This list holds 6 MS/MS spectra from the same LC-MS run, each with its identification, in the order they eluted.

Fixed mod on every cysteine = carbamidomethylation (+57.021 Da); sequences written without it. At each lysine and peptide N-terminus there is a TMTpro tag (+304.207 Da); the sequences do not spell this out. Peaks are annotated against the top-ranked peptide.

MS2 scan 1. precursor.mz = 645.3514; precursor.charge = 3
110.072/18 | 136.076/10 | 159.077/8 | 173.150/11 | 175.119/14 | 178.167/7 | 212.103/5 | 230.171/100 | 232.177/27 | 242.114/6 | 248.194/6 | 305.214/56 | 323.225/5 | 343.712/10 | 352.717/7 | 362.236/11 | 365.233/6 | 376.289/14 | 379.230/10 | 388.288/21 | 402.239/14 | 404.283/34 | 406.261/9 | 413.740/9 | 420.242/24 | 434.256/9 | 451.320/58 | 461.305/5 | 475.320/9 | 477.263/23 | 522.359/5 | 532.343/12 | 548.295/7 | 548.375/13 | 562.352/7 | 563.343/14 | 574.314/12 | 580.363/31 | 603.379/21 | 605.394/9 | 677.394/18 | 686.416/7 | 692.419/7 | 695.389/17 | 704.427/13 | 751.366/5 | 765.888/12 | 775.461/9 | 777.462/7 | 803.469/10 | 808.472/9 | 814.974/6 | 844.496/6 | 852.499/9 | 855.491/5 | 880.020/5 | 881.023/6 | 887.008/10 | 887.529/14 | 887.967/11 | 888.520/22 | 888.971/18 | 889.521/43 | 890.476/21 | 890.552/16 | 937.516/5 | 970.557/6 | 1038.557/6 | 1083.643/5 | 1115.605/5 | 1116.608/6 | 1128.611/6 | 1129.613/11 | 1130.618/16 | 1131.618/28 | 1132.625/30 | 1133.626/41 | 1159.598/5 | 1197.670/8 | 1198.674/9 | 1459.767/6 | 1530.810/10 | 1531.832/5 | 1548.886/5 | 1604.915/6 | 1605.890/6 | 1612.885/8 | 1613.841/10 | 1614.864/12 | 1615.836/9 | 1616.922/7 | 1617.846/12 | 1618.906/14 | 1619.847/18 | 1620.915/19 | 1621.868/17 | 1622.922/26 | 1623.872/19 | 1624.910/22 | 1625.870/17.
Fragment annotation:
mz,ion
305.214,whole tag
376.289,a1
404.283,b1
451.320,y1
475.320,b2
532.343,b3
548.375,y2
603.379,b4
605.394,y3
686.416,b5-H2O
692.419,y4
704.427,b5
765.888,y14++
775.461,b6
1159.598,y9
Interpretation: VAGATASASAESGPK and a sodium ion in place of a proton (+21.982 Da), position not fixed by the fragments - 0.90

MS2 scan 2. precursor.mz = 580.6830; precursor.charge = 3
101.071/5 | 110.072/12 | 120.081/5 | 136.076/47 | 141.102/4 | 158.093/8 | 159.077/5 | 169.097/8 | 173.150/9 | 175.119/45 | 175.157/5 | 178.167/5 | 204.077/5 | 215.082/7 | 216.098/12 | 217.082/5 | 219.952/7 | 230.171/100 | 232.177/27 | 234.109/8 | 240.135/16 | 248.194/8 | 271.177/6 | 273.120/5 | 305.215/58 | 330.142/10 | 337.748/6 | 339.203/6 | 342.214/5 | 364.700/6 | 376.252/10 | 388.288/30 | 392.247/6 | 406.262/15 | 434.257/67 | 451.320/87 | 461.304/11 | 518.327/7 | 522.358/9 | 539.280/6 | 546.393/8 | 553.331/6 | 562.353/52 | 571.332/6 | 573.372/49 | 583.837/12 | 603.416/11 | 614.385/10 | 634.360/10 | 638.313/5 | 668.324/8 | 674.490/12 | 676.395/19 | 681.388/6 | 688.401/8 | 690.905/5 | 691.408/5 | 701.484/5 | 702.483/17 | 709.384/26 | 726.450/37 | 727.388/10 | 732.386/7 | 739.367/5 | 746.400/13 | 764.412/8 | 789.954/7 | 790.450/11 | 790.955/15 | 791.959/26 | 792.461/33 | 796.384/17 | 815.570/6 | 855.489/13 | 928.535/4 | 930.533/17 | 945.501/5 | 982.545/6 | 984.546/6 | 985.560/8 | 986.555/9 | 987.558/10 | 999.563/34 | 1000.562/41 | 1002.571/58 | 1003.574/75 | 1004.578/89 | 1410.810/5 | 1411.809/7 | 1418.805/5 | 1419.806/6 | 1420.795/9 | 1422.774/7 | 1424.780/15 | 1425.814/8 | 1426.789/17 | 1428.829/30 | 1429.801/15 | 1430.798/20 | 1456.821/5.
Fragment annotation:
mz,ion
101.071,Q immonium
158.093,y1-NH3
175.119,y1
271.177,y2-NH3
305.215,whole tag
342.214,y3-NH3
573.372,y5
583.837,b5++
634.360,b6++
688.401,y6
690.905,b7++
691.408,b7++ iso1
945.501,y8
Interpretation: GKQEDTLALR selected as M+1 - 0.90
Modifications: only the fixed ones; Share of listed intensity explained: 13%; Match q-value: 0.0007; Order taken from the database: G1-K2, Q3-E4, A8-L9

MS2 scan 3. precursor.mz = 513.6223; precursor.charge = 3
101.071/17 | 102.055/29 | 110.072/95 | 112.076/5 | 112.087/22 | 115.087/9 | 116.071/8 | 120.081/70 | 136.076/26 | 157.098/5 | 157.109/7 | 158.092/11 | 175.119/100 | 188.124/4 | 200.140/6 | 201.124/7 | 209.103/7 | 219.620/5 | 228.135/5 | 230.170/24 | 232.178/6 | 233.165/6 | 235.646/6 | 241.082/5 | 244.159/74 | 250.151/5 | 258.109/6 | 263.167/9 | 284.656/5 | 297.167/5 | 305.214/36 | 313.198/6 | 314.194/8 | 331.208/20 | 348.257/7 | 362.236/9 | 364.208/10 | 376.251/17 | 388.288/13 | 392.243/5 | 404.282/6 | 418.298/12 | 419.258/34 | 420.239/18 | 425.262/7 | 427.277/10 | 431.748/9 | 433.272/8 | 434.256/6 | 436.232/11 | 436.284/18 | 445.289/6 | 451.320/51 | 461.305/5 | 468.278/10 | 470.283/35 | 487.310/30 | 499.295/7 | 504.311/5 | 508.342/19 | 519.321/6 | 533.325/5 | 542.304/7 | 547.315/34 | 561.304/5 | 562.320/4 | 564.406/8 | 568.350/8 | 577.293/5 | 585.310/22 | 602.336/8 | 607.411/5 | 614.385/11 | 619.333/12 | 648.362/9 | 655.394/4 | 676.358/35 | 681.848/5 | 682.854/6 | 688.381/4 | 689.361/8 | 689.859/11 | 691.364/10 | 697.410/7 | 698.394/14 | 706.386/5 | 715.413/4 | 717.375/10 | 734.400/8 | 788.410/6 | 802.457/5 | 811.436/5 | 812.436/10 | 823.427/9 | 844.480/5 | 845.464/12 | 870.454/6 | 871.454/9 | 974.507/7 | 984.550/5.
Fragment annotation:
mz,ion
101.071,Q immonium
102.055,E immonium
112.087,R-NH3 immonium
120.081,F immonium
157.109,y1-H2O
158.092,y1-NH3
175.119,y1
235.646,y4-NH3++
244.159,y4++
305.214,whole tag
313.198,internal GVR
314.194,y2-NH3
419.258,b1
431.748,y7++
470.283,y4-NH3
487.310,y4
519.321,a2
547.315,b2
585.310,y5-NH3
602.336,y5
648.362,a3
676.358,b3
697.410,y6-H2O
698.394,y6-NH3
823.427,b4
844.480,y7-H2O
845.464,y7-NH3
974.507,y8-NH3
Interpretation: NQEFLDGVRR selected as M+1 - 0.99
Modifications: only the fixed ones; Share of listed intensity explained: 48%; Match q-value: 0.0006; Order taken from the database: G7-R9

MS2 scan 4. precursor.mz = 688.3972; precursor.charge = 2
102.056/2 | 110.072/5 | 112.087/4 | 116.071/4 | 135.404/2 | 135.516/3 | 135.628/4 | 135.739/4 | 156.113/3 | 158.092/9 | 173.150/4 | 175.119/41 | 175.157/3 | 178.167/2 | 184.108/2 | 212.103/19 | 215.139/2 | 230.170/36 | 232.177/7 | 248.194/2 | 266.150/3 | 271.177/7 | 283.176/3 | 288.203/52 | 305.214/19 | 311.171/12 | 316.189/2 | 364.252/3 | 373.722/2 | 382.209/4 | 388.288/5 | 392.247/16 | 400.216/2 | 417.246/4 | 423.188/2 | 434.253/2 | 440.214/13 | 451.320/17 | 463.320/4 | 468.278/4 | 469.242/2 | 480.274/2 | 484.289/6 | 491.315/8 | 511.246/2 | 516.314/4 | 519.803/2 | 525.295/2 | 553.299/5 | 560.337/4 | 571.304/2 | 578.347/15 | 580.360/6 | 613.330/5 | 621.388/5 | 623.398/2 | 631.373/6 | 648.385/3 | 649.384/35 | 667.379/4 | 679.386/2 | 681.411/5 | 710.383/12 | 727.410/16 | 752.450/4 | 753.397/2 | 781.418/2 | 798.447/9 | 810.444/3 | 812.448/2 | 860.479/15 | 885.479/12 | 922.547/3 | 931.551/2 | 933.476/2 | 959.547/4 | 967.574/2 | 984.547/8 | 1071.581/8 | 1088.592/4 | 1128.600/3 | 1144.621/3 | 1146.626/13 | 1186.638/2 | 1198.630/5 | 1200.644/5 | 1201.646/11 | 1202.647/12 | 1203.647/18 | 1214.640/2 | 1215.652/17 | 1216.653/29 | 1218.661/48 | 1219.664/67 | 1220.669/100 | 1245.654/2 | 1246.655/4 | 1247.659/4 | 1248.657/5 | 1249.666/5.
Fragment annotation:
mz,ion
102.056,E immonium
112.087,R-NH3 immonium
158.092,y1-NH3
175.119,y1
271.177,y2-NH3
288.203,y2
305.214,whole tag
311.171,internal PNV
364.252,a1
382.209,internal APNV
392.247,b1
400.216,y3-NH3
417.246,y3
440.214,internal PNVE
463.320,a2
491.315,b2
516.314,y4
553.299,internal PNVEL
560.337,b3-H2O
578.347,b3
613.330,y5-NH3
621.388,a4
631.373,b4-H2O
649.384,b4
679.386,p-H2O++
710.383,y6-NH3
727.410,y6
781.418,y7-NH3
798.447,y7
860.479,b6
885.479,y8
931.551,a7
959.547,b7
984.547,y9
1088.592,b8
Interpretation: SVSAPNVELR - 0.99
Modifications: only the fixed ones; Precursor mass error: +0.5 ppm; Share of listed intensity explained: 39%; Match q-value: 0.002; Order taken from the database: P5-N6

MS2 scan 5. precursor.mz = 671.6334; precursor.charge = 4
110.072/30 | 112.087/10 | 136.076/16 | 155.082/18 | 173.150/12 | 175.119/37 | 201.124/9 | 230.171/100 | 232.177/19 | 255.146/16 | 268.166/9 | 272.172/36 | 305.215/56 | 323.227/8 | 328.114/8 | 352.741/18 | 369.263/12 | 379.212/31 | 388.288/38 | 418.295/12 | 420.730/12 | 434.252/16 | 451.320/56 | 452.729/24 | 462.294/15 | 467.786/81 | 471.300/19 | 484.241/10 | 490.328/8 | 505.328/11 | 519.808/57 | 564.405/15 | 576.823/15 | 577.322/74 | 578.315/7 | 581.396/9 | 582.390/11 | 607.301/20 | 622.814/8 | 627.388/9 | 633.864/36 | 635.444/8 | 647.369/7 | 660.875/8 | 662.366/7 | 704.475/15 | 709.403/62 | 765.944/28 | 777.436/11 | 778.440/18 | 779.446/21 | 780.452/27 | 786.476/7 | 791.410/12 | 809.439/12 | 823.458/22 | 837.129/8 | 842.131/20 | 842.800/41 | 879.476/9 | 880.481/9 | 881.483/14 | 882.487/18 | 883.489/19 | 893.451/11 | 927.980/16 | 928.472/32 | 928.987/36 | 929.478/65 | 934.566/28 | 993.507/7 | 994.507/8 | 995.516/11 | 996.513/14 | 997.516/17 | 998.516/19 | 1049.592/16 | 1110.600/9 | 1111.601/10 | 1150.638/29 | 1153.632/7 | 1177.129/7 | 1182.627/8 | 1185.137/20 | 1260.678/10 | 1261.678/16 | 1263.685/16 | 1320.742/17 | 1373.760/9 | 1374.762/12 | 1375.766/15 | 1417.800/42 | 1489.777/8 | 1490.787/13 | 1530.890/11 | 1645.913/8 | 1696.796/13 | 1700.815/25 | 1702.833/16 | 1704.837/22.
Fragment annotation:
mz,ion
112.087,R-NH3 immonium
175.119,y1
255.146,y2-NH3
268.166,internal LPG
272.172,y2
305.215,whole tag
352.741,y3++
369.263,b1++
462.294,b3++
467.786,y5++
484.241,internal PGLTD
519.808,b4++
577.322,b5++
633.864,b6++
660.875,y9++
704.475,y3
709.403,y10++
765.944,y11++
823.458,y12++
934.566,y5
1049.592,y6
1150.638,y7
1153.632,b5
1320.742,y9
1417.800,y10
1530.890,y11
1645.913,y12
Interpretation: KGEN[Deamidated]DLPGLTDTEKPR - 0.99
Modifications: deamidation on N4; Precursor mass error: +1.3 ppm; Share of listed intensity explained: 37%; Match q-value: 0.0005; Order taken from the database: G2-E3, G8-L9, T12-E13

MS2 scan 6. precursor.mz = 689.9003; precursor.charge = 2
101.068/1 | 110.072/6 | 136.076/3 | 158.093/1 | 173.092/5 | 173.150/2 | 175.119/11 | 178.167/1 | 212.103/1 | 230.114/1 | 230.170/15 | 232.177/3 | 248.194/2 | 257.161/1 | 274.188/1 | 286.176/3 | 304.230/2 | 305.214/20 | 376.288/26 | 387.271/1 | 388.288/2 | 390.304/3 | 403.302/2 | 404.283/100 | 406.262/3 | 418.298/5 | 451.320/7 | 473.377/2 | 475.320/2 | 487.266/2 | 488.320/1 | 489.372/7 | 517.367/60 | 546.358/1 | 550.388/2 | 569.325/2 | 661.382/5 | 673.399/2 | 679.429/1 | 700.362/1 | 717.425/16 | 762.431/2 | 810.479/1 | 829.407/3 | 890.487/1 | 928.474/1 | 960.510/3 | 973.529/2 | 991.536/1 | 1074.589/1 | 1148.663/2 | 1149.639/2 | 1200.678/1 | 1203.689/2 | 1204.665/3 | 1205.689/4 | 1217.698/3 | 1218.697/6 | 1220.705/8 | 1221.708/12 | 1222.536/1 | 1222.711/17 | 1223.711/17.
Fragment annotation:
mz,ion
158.093,y1-NH3
175.119,y1
257.161,y2-NH3
274.188,y2
305.214,whole tag
387.271,y3
390.304,a1
418.298,b1
475.320,b2
488.320,y4
546.358,b3
661.382,b4
717.425,y6
762.431,b5
890.487,b6
960.510,y9
973.529,b7-H2O
991.536,b7
1203.689,b9
Interpretation: LGADTQTLVR selected as M+1 - 0.90
Modifications: only the fixed ones; Share of listed intensity explained: 19%; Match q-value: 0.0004; Order taken from the database: none

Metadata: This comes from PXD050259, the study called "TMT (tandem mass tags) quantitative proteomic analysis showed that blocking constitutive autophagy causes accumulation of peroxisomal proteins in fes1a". The origin of the sample is Arabidopsis thaliana. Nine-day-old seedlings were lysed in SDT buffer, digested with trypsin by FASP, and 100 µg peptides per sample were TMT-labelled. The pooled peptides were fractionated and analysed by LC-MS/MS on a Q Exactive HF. Conditions of this sample: material: seedlings; medium: MS solid medium. Digest: trypsin. Spectra were acquired by HCD fragmentation; the instrument was Q Exactive HF.